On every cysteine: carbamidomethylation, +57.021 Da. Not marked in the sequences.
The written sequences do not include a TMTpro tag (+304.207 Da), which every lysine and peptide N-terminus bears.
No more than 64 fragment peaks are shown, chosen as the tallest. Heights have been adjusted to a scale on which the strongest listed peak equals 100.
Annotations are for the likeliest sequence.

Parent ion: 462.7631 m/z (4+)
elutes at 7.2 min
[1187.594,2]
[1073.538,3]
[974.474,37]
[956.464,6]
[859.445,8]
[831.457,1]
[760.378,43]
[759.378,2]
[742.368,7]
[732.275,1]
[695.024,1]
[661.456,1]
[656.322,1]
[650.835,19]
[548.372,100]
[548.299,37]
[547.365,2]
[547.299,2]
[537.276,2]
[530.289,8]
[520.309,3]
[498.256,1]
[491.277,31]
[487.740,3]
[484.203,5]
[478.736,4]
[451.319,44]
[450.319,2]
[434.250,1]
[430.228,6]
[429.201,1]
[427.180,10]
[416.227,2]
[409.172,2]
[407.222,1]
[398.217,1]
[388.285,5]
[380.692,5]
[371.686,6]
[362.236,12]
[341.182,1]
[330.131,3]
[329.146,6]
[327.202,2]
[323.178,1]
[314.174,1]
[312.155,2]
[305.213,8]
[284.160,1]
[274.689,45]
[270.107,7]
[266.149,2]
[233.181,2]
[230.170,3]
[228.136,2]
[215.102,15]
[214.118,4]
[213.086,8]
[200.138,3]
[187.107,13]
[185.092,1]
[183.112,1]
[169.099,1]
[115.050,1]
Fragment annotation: internal PD-CO = 185.092, internal DV-CO = 187.107, internal NL-CO = 200.138, internal PD = 213.086, internal VN = 214.118, internal DV = 215.102, internal NL = 228.136, internal GPD = 270.107, y(2)++ = 274.689, tag ion = 305.213, internal PDV = 312.155, internal VNL = 327.202, internal DVN = 329.146, internal DVD = 330.131, b(1)+ = 362.236, internal PDVD = 427.180, y(1)+ = 451.319, b(2)+ = 491.277, a(3)+ = 520.309, b(3)-H2O+ = 530.289, b(3)+ = 548.299, y(2)+ = 548.372, y(3)+ = 661.456, b(5)-H2O+ = 742.368, b(5)+ = 760.378, a(6)+ = 831.457, b(6)+ = 859.445, b(7)-H2O+ = 956.464, b(7)+ = 974.474, b(8)+ = 1073.538, b(9)+ = 1187.594
Best hit: GEGPDVDVNLPK (confident)
Matched intensity: 84%
Bond coverage: 10 of 11
Protein match: Neuroblast differentiation-associated protein AHNAK (AHNAK, Q09666)
Species: Homo sapiens
Measured neutral mass: 1847.023 Da
Stretches of unproven order: P4-D5

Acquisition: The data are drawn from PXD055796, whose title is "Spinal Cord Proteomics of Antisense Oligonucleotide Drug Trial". The sample was sourced from Homo sapiens. Sample details: run type: fraction series; material: spinal cord tissue; extract: high-pH reversed-phase peptide fraction; fraction: 62. Proteins were digested with trypsin. Instrument: Orbitrap Astral (fragmentation by HCD).